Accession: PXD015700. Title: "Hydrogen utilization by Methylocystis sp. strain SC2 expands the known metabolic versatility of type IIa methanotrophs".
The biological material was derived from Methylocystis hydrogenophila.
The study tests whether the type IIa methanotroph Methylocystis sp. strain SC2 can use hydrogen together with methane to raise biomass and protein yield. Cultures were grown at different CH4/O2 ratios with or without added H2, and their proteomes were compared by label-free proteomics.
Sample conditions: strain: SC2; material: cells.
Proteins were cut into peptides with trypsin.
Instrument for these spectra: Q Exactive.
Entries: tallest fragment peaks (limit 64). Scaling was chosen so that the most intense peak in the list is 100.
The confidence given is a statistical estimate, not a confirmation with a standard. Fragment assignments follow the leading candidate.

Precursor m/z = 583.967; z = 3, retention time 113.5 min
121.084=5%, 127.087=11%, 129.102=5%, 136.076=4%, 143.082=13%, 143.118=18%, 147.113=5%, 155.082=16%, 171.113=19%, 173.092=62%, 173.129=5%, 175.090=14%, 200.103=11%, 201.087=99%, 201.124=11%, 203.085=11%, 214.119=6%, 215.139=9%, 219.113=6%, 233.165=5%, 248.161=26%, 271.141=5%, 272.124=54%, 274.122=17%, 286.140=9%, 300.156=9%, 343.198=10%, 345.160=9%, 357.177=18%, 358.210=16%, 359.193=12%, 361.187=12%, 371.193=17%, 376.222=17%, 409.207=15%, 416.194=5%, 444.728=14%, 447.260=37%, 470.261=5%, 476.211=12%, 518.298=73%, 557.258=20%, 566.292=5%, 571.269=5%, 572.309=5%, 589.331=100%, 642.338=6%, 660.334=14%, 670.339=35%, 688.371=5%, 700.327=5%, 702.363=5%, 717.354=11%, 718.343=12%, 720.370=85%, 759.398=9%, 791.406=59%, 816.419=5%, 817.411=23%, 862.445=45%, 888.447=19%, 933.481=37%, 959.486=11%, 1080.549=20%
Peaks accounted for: 129.102 -> y(1)-H2O, 143.082 -> AA internal, 143.118 -> AV-CO internal, 147.113 -> y(1), 171.113 -> AV internal, 173.092 -> a(2), 175.090 -> AM-CO internal, 200.103 -> AQ internal, 201.087 -> b(2), 203.085 -> AM internal, 214.119 -> AAA internal, 219.113 -> FA internal, 248.161 -> y(2), 271.141 -> AAQ internal, 272.124 -> b(3), 274.122 -> AAM internal, 286.140 -> VAD internal, 300.156 -> EAV internal, 343.198 -> a(4), 345.160 -> AAAM internal, 357.177 -> AVAD internal, 358.210 -> y(3)-H2O, 359.193 -> y(3)-NH3, 361.187 -> FAAA internal, 371.193 -> b(4), 376.222 -> y(3), 447.260 -> y(4), 518.298 -> y(5), 557.258 -> b(6), 572.309 -> y(6)-NH3, 589.331 -> y(6), 670.339 -> b(7), 702.363 -> y(7)-H2O, 720.370 -> y(7), 791.406 -> y(8), 817.411 -> b(8), 862.445 -> y(9), 888.447 -> b(9), 933.481 -> y(10), 959.486 -> b(10), 1080.549 -> y(11)
Hits: {"AEAVADIFAAAMAAAQTK": "99%"}
Modifications: none
Cleavages seen: 15 of 17
Measured neutral mass: 1748.879 Da
Order not shown by the fragments: A1-E2, A5-D6